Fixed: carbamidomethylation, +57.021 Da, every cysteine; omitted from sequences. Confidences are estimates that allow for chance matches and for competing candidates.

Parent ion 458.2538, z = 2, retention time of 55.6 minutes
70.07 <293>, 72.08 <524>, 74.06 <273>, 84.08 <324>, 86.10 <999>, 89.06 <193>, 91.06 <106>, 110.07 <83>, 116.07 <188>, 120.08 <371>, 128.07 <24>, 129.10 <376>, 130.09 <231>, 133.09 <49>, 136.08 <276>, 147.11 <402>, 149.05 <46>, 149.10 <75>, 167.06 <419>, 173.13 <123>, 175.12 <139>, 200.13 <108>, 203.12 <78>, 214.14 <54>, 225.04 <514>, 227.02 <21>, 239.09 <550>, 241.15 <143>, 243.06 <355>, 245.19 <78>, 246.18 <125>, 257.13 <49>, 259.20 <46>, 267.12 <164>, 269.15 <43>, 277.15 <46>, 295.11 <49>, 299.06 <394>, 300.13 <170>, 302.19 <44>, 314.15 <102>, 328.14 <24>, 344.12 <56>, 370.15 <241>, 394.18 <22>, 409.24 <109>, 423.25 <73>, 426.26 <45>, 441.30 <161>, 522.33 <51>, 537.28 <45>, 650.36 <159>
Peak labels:
147.11: y1
246.18: y2
409.24: y3
522.33: y4
295.11: b2
394.18: b3
129.10: y1-H2O
130.09: y1-NH3
267.12: a2
426.26: precursor-CH4SO²⁺
72.08: imm. V
84.08: imm. K-NH3
86.10: imm. L/I
120.08: imm. F
136.08: imm. Y
Possible sequences:
- M(ox)FVIYVK, 98%
Mods: oxidation on M1 | Elemental formula: C45H70N8O10S | Monoisotopic mass: 914.4936 Da | Precursor error: -0.6 ppm | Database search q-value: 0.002 | Measured neutral mass: 914.493 Da | Residues whose order the peaks leave open: M1-F2

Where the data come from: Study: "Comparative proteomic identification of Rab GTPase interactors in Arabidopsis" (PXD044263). Species: Arabidopsis thaliana. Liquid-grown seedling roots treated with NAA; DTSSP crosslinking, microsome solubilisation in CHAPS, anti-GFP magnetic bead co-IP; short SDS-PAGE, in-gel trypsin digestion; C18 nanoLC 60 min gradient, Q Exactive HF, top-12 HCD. Recorded for this sample: strain: Col-0; material: roots; treatment: naphthyl acetic acid; dose: 5 µM; time: 3 days after treatment (17 days growth); medium: 0.3x Murashige and Skoog, 1% sucrose, liquid; extract: anti-GFP co-immunoprecipitation of crosslinked microsomes. Digestion protease: trypsin.